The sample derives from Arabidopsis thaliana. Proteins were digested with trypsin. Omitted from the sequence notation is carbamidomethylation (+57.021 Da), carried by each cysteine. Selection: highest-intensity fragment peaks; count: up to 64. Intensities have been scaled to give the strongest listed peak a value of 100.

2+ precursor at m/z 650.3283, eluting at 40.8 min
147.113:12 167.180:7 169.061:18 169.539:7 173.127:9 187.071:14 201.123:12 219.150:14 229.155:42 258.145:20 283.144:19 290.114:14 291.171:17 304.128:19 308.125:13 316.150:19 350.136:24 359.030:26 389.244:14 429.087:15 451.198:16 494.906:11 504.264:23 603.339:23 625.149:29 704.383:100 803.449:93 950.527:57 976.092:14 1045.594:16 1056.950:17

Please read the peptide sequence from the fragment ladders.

Precursor m/z 650.3283 at 2+ works out to 1298.642 Da neutral mass.

Reading from the C-terminal end, the y series starts at water plus a proton (19.018):
y1 147.113: +128.095 = K
y3 389.244: +242.131 = possibly E + L/I, or K + N (order not shown)
y4 504.264: +115.020 = D
y5 603.339: +99.075 = V
y6 704.383: +101.044 = T
y7 803.449: +99.066 = V
y8 950.527: +147.078 = F
What remains between the final y ion and the whole peptide (MH+)? 349.12 = an open gap

Reading from the N-terminal end, the b series starts at a proton (1.007):
b ion 187.071: +186.064 = possibly W, or A + D, or E + G (order not shown)
b ion 350.136: +163.065 = Y

From these steps alone: <gap 186.064>YFVTVD<gap 242.131>K.

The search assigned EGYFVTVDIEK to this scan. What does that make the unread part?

EG weighs 186.064, for the gap of 186.064.
IE weighs 242.127, for the gap of 242.131.
The peptide's calculated mass is 1298.639 Da.

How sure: confident, 99%
Fragment annotation:
704.383 y6
803.449 y7
950.527 y8
350.136 b3
504.264 y4
603.339 y5
258.145 y2-H2O
316.150 internal-TVD
169.061 b2-H2O
389.244 y3
187.071 b2
201.123 internal-VT
147.113 y1
173.127 internal-VT-CO